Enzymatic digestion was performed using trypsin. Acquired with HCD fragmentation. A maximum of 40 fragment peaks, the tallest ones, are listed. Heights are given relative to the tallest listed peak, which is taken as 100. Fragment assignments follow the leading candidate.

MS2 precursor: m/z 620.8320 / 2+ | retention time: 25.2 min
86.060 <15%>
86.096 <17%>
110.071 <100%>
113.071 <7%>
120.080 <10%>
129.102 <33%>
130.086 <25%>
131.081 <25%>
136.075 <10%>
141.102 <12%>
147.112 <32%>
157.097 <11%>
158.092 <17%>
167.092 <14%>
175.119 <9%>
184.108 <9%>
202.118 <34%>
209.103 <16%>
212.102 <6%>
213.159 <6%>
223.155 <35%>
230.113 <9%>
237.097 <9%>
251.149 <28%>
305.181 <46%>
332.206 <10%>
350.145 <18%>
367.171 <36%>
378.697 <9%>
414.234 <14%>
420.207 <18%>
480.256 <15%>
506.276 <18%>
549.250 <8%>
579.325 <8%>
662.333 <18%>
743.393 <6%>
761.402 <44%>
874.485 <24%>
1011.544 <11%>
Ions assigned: 86.096 L/I immonium, 110.071 H immonium, 129.102 y1-H2O+, 130.086 y1-NH3+, 131.081 a1+, 147.112 y1+, 202.118 a2+, 209.103 int(AH), 212.102 b2-H2O+, 213.159 int(IV), 223.155 int(HI-CO), 230.113 b2+, 251.149 int(HI), 305.181 y3+, 367.171 b3+, 420.207 y4+, 480.256 b4+, 506.276 y9++, 549.250 y5+, 579.325 b5+, 662.333 y6+, 743.393 y7-H2O+, 761.402 y7+, 874.485 y8+, 1011.544 y9+
Call: (+57.02)-TAHIVLEDGTK (favoured, 75%)
Observed mass: 1239.649 Da